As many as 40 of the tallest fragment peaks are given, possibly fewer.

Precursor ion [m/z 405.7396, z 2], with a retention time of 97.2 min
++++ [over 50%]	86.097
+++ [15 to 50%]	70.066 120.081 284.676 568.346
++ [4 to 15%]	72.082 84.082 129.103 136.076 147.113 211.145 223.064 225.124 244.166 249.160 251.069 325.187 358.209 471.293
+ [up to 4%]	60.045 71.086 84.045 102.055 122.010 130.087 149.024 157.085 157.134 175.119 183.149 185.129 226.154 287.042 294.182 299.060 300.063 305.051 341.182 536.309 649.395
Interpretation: ELPPNLK
Probability: 90%
Lower-ranked matches: none found
Intensity explained: 67%
Cleavages seen: 3 of 6
Source protein: Leucine-rich repeat-containing protein 27 (LRRC27, Q9C0I9)
Location: 286-292
Organism: Homo sapiens
Stretches of unproven order: E1-L2, P4-L6
Matched peaks: Imm-P 70.066; Imm-E-H2O 84.045; Imm-K-NH3 84.082; Imm-L/I 86.097; a1+ 102.055; y1-H2O+ 129.103; y1-NH3+ 130.087; y1+ 147.113; int. LP-CO 183.149; int. LP 211.145; b2-H2O+ 225.124; y5++ 284.676; int. PNL 325.187; y4+ 471.293; y5+ 568.346

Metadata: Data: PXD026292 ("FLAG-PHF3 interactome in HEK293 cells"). The sample is from Homo sapiens. The sample: strain: HEK293T; material: cells (anti-FLAG immunoprecipitate); time: 48 h after transfection. Digestion: trypsin. These are HCD spectra acquired on Q Exactive.